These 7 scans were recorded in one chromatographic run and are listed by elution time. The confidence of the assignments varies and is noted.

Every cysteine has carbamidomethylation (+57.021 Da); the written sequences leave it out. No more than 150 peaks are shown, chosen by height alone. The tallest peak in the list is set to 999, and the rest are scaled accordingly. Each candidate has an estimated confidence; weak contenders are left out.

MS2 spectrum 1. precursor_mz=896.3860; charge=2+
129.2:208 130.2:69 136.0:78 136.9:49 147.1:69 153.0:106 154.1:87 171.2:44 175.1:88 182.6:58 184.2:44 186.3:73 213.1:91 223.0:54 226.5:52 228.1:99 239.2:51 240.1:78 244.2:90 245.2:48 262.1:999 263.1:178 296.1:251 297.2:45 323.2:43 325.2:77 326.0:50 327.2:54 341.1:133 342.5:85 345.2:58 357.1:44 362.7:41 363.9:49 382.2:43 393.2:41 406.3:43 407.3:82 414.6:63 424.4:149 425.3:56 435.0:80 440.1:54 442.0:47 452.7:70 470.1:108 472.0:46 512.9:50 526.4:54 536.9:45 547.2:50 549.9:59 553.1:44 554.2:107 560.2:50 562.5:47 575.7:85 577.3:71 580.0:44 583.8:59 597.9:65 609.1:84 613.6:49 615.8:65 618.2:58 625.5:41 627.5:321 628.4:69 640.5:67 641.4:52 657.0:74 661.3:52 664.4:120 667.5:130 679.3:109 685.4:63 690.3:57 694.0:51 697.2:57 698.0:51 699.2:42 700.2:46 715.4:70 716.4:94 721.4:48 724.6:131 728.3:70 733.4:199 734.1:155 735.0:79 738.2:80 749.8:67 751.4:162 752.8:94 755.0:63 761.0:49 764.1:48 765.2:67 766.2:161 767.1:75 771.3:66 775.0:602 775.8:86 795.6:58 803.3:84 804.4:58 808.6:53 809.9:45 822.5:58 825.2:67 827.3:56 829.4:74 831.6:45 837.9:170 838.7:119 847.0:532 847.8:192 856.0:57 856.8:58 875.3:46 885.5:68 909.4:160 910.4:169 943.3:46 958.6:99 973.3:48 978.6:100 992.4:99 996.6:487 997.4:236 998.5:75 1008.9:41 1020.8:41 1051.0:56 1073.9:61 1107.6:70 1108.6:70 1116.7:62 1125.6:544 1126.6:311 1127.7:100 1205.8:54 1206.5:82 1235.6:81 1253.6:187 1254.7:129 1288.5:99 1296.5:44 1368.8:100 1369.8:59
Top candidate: SGT(+79.97)PDKESSASSSLDSR at M+1
Chance of being right: 90%
Other candidates: S(+79.97)GTPDKESSASSSLDSR at M+1 5%
Localization is not certain.
Cleavages seen: 10 of 16; Taxon: Saccharomyces cerevisiae
What each peak is for the leading candidate: 262.1 y2 | 775.0 y15-98^2 | 1125.6 y11 | 847.0 parent-98^2 | 996.6 y10 | 627.5 y12^2 | 1126.6 y11 M+1 | 997.4 y10 M+1 | 733.4 y7-18 or y14^2 | 1253.6 y12 | 751.4 y7 | 909.4 y9 | 1254.7 y12 M+1 | 664.4 y6 | 228.1 b3-98 | 716.4 b15-98^2 | 244.2 y2-18 | 175.1 y1 | 1235.6 y12-18 | 325.2 b4-98 | 577.3 y5 | 1107.6 y11-18 | 822.5 y8

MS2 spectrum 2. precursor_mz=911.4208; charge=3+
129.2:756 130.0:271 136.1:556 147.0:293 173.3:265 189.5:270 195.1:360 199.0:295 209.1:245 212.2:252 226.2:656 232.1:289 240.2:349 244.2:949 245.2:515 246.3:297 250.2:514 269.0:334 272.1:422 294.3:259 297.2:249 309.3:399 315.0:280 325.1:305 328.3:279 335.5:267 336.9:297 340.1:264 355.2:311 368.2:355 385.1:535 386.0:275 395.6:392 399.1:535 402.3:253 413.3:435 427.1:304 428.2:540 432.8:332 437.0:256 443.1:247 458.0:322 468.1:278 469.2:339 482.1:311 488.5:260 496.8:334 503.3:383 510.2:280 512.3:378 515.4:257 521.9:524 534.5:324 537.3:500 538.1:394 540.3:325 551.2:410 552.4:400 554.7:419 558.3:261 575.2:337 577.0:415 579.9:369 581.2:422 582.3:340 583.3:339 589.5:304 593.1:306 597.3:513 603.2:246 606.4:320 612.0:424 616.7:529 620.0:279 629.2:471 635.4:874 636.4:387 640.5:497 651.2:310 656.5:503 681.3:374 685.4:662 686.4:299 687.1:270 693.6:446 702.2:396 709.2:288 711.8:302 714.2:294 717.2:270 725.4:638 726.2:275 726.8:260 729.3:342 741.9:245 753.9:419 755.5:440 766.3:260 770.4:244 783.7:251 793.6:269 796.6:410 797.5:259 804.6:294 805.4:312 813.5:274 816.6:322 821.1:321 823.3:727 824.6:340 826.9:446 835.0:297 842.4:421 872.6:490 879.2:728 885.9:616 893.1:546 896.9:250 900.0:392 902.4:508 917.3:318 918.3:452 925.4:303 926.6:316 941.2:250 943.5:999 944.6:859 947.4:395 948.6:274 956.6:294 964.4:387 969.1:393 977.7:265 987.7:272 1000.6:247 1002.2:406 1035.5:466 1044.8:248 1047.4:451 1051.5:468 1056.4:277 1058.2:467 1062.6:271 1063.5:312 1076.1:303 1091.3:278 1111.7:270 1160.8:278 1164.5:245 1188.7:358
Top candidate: KQQPTGDSTPSGTATNS(+79.97)AVSTPLT(+79.97)PK at M+1
Chance of being right: 40%
Other candidates: KQQPTGDSTPSGT(+79.97)ATNSAVSTPLT(+79.97)PK at M+1 20%; KQQPTGDSTPS(+79.97)GTATNSAVSTPLT(+79.97)PK at M+1 15%; KQQPTGDSTPSGTAT(+79.97)NSAVSTPLT(+79.97)PK at M+1 10%
Localization is not certain.
Taxon: Saccharomyces cerevisiae
What each peak is for the leading candidate: 943.5 b9 | 244.2 y2 | 635.4 y5 | 129.2 y1-18 or b2^2 | 823.3 y7 | 385.1 b3 | 640.5 b6 | 755.5 b7 | 842.4 b8 | 636.4 y5 M+1 | 729.3 b15^2 | 147.0 y1 | 1062.6 y10-98

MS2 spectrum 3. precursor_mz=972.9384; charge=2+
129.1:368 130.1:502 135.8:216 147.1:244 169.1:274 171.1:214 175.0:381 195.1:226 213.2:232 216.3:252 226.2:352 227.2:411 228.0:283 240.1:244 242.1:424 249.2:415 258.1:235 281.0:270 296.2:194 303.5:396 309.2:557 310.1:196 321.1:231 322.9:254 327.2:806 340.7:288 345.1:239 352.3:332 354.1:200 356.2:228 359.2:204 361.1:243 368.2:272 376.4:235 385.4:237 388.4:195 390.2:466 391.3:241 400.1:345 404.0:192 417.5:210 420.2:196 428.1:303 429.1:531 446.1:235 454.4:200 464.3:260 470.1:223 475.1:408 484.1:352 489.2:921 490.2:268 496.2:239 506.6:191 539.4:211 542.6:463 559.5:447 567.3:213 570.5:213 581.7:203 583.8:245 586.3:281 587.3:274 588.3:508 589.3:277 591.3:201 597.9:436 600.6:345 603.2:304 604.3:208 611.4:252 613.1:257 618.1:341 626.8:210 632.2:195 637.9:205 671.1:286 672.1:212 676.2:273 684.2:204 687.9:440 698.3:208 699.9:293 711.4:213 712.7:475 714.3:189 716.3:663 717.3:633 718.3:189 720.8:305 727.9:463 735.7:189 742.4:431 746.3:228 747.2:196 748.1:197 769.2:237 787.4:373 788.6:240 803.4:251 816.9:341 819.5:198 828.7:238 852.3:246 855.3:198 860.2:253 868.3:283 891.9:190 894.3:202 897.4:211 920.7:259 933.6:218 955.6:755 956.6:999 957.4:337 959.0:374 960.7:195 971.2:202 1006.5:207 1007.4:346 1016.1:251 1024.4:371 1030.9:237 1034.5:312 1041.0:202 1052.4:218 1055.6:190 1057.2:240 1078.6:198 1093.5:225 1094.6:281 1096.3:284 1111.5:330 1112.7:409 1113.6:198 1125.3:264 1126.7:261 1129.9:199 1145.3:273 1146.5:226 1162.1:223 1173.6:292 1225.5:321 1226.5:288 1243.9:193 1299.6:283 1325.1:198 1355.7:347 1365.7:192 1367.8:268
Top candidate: ENTFENSS(+79.97)PAAQVVSQR at M+1
Chance of being right: 70%
Other candidates: ENTFENS(+79.97)SPAAQVVSQR at M+1 30%
Localization is not certain.
Taxon: Saccharomyces cerevisiae
What each peak is for the leading candidate: 489.2 y4 | 955.6 y9 | 716.3 y6 | 588.3 y5 | 390.2 y3 | 475.1 b4-17 | 175.0 y1 | 787.4 y7 | 1024.4 y10-98 | 1111.5 y11-98 | 1225.5 y12-98 | 603.2 b5-18 | 1226.5 y12-98 M+1 | 490.2 y4 M+1 | 788.6 y7 M+1 | 345.1 b3

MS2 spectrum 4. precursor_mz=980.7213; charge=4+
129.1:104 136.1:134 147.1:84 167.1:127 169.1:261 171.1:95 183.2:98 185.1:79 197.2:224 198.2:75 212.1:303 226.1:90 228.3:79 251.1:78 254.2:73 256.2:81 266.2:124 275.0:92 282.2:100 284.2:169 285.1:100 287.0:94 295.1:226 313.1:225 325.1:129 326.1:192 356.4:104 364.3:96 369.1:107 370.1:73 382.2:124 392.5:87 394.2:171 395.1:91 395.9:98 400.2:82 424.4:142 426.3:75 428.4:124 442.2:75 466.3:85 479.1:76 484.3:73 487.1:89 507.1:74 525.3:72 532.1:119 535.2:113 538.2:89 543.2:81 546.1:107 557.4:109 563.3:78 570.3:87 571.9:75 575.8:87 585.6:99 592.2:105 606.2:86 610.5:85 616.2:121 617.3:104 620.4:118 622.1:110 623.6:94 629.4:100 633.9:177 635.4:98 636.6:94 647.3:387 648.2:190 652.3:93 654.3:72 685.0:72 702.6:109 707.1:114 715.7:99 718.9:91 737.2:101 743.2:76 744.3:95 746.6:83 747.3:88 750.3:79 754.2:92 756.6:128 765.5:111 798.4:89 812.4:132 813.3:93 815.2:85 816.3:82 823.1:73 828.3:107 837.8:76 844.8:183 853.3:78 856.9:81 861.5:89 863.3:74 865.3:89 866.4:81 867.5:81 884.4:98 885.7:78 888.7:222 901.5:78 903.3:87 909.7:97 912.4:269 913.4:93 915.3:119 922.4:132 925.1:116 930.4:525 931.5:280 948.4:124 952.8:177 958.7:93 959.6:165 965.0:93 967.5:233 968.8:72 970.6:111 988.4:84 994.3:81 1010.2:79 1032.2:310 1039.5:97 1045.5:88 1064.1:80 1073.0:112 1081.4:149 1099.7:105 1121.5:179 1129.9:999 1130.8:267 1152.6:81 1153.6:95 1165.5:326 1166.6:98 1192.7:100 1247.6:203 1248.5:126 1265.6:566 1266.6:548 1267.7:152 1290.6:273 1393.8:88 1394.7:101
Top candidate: ASLDYDPSVPNTS(+79.97)YAPVQSASPVVKPTDNTSSSSNKK at M+1
Chance of being right: 25%
Other candidates: ASLDYDPSVPNT(+79.97)SYAPVQSASPVVKPTDNTSSSSNKK at M+1 20%; ASLDYDPSVPNTSY(+79.97)APVQSASPVVKPTDNTSSSSNKK at M+1 15%; ASLDYDPSVPNT(+79.97)SYAPVQSASPVVKPTDN(+0.98)TSSSSNKK 10%
What each peak is for the leading candidate: 1129.9 y22^2 | 1265.6 y12 | 1266.6 y12 M+1 | 930.4 b9-18 | 647.3 b6-18 | 1165.5 y23^2 or b23-98^2 | 931.5 b9-18 M+1 | 967.5 y19^2 | 648.2 b6-18 M+1 | 136.1 imm Y | 948.4 b9 | 369.1 b4-18 or y7^2 | 275.0 y2 | 1393.8 y13 | 1045.5 b10 | 147.1 y1 | 563.3 y5 | 254.2 b3-18

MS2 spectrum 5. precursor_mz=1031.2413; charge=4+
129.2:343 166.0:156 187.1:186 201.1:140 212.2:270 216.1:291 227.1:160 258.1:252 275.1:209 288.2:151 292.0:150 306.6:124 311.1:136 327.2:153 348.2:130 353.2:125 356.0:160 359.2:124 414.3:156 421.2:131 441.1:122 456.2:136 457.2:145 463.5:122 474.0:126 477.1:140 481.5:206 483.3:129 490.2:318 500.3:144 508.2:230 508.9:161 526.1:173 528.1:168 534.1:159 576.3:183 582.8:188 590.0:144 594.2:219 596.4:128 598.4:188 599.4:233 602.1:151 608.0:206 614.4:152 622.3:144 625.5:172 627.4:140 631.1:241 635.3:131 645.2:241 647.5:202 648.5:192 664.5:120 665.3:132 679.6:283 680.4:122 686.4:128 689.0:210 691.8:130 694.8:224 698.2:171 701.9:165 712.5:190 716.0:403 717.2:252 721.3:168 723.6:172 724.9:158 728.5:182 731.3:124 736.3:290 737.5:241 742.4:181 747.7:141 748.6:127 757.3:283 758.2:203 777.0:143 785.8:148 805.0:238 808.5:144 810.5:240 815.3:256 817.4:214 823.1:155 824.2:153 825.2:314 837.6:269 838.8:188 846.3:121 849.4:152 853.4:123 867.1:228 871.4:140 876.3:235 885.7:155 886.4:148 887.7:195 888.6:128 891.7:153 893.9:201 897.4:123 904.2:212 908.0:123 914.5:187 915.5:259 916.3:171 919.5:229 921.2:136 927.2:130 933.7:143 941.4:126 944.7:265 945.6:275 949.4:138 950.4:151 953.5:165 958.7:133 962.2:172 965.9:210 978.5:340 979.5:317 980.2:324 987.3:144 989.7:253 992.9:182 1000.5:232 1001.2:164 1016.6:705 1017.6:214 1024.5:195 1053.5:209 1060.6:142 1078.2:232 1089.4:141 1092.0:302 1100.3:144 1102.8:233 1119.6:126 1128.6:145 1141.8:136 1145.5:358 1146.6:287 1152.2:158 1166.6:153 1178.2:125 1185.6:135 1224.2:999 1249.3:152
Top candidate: VSPHLLSSTSSN(+0.98)GNTIS(+79.97)CPNVATNSQELEPNNDISTKK
Chance of being right: 25%
Other candidates: VSPHLLS(+79.97)STSSNGNTISCPNVATNSQELEPNNDISTKK at M+1 10%; VSPHLLSS(+79.97)TSSNGNTISCPNVATNSQELEPNNDISTKK at M+1 5%; VSPHLLSSTS(+79.97)SNGNTISCPNVATNSQELEPNNDISTKK at M+1 5%
What each peak is for the leading candidate: 1016.6 y9 | 1145.5 y10 | 129.2 y1-18 | 1146.6 y10 M+1 | 919.5 y8 | 1017.6 y9 M+1 | 275.1 y2 | 647.5 b6 | 187.1 b2 | 576.3 y5 | 1100.3 y20^2 | 421.2 b4

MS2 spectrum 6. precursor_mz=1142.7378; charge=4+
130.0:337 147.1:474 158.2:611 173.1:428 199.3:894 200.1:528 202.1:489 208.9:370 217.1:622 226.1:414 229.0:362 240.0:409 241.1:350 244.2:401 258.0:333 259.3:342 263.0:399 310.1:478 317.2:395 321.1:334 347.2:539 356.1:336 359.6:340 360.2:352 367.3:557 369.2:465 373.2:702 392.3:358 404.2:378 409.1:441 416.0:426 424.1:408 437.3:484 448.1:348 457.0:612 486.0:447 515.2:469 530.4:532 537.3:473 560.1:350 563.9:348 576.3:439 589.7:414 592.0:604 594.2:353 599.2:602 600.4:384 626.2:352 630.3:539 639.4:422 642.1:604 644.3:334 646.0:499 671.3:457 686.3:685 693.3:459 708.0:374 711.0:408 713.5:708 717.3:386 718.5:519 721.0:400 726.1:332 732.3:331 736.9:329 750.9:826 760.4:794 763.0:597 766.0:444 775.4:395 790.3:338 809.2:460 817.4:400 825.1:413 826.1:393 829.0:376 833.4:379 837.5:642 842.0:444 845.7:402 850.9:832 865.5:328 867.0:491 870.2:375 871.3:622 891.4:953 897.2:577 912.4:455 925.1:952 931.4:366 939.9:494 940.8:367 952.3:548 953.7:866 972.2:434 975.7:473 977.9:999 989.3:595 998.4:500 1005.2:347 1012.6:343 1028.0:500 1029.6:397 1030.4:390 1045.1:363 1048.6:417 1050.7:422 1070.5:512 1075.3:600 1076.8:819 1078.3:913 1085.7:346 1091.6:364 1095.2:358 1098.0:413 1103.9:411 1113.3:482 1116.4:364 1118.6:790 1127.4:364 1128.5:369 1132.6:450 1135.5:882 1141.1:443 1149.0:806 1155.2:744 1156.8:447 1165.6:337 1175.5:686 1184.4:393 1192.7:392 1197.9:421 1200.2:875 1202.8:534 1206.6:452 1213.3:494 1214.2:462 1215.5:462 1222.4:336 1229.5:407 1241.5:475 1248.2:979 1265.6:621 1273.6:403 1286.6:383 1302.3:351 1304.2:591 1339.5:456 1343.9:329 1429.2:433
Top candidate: no peptide assigned

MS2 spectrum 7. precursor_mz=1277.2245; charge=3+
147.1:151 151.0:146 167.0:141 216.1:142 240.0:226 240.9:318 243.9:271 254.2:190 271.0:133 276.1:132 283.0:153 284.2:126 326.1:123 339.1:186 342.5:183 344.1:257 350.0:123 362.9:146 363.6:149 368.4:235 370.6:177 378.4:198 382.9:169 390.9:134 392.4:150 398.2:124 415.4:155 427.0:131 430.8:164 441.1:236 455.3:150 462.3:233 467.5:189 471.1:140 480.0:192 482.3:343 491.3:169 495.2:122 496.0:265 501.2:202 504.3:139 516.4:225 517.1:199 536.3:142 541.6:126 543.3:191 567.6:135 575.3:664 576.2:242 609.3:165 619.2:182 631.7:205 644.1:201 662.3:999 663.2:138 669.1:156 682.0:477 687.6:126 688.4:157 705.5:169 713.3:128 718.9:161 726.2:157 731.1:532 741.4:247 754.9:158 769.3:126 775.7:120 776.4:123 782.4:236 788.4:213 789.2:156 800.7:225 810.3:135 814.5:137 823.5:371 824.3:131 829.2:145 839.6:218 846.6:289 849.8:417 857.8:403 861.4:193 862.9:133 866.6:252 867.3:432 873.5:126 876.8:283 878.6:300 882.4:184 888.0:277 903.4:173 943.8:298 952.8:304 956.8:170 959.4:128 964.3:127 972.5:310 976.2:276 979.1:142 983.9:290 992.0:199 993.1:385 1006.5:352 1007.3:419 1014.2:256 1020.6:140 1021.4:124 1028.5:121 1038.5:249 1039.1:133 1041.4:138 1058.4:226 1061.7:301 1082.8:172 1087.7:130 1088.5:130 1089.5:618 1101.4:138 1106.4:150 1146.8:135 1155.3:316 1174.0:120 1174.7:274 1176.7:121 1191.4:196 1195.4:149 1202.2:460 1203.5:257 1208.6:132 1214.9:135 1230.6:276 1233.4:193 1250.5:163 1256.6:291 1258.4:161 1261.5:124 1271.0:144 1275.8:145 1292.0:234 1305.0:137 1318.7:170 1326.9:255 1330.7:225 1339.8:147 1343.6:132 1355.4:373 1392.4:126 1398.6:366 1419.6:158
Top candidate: NRTPFDGTSIISEGNESLQS(+79.97)TNSNES(+79.97)QISPDSTR at M+1
Chance of being right: 15%
Other candidates: NRTPFDGTSIISEGNESLQSTNS(+79.97)NES(+79.97)QISPDSTR at M+1 10%; NRTPFDGTSIIS(+79.97)EGNESLQSTNSNES(+79.97)QISPDSTR at M+1 5%; NRTPFDGTSIIS(+79.97)EGNESLQSTNS(+79.97)NESQISPDSTR at M+1 5%
Localization is not certain.
What each peak is for the leading candidate: 662.3 y6 | 575.3 y5 | 1089.5 b10 | 731.1 b6 | 972.5 y9-98 | 576.2 y5 M+1 | 788.4 b7 | 903.4 y8 or b17^2 | 663.2 y6 M+1 | 1101.4 y10-98 | 276.1 y2 | 713.3 b6-18

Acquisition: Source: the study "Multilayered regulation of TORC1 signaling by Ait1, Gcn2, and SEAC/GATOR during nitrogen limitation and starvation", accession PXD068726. Material from Saccharomyces cerevisiae was analysed. Proteolysis: trypsin. What were the spectra measured on? Orbitrap Fusion Lumos. The fragment scans are low resolution (about ±0.5 m/z).